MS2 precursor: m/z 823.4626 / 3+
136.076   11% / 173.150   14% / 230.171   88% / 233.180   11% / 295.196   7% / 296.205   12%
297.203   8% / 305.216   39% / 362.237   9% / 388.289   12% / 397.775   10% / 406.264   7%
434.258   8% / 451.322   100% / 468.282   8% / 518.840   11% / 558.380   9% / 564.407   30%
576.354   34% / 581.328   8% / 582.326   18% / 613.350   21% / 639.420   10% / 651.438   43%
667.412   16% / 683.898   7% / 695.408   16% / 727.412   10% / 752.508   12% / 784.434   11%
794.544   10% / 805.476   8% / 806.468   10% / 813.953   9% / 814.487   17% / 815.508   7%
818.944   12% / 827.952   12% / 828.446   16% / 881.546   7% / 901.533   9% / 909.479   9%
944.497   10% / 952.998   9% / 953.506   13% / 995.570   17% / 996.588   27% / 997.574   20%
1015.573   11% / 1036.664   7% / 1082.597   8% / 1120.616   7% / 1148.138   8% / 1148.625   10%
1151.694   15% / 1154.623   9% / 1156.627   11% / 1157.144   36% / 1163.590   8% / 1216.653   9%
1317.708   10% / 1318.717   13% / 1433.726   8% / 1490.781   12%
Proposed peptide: (tmtpro)-GK(tmtpro)IEDTGGSGGSYSIK(tmtpro)
Assignment confidence: fairly high
Molecular formula: C89[13C]21H181N21[15N]6O35 | Precursor error: -3.3 ppm | Share of listed intensity explained: 48% | Cleavages seen: 12 of 15 | Source protein: Beclin-1 (Becn1, O88597) | Protein positions: 399-414 | Species: Mus musculus | Stretches of unproven order: I3-E4
Matched peaks:
136.076   11% = Imm-Y / 173.150   14% = unassigned / 230.171   88% = unassigned / 233.180   11% = unassigned / 295.196   7% = unassigned / 296.205   12% = unassigned
297.203   8% = unassigned / 305.216   39% = intact tag / 362.237   9% = b1 / 388.289   12% = unassigned / 397.775   10% = b2++ / 406.264   7% = unassigned
434.258   8% = unassigned / 451.322   100% = y1 / 468.282   8% = unassigned / 518.840   11% = b4++ / 558.380   9% = unassigned / 564.407   30% = y2
576.354   34% = b5++ / 581.328   8% = unassigned / 582.326   18% = unassigned / 613.350   21% = unassigned / 639.420   10% = unassigned / 651.438   43% = y3
667.412   16% = unassigned / 683.898   7% = b8++ / 695.408   16% = unassigned / 727.412   10% = b9++ / 752.508   12% = unassigned / 784.434   11% = b11++
794.544   10% = b2 / 805.476   8% = unassigned / 806.468   10% = unassigned / 813.953   9% = unassigned / 814.487   17% = unassigned / 815.508   7% = unassigned
818.944   12% = b12-H2O++ / 827.952   12% = b12++ / 828.446   16% = unassigned / 881.546   7% = unassigned / 901.533   9% = y5 / 909.479   9% = b13++
944.497   10% = b14-NH3++ / 952.998   9% = b14++ / 953.506   13% = b14++ isotope / 995.570   17% = unassigned / 996.588   27% = unassigned / 997.574   20% = y7-H2O
1015.573   11% = y7 / 1036.664   7% = b4 / 1082.597   8% = unassigned / 1120.616   7% = unassigned / 1148.138   8% = unassigned / 1148.625   10% = unassigned
1151.694   15% = b5 / 1154.623   9% = unassigned / 1156.627   11% = unassigned / 1157.144   36% = unassigned / 1163.590   8% = unassigned / 1216.653   9% = y10
1317.708   10% = y11 / 1318.717   13% = y11 isotope / 1433.726   8% = unassigned / 1490.781   12% = unassigned

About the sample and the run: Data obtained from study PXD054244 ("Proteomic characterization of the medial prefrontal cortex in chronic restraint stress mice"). The biological material was derived from Mus musculus. Sample details: material: medial prefrontal cortex. Proteins were proteolysed with trypsin. Mass spectrometer used: Orbitrap Fusion Lumos.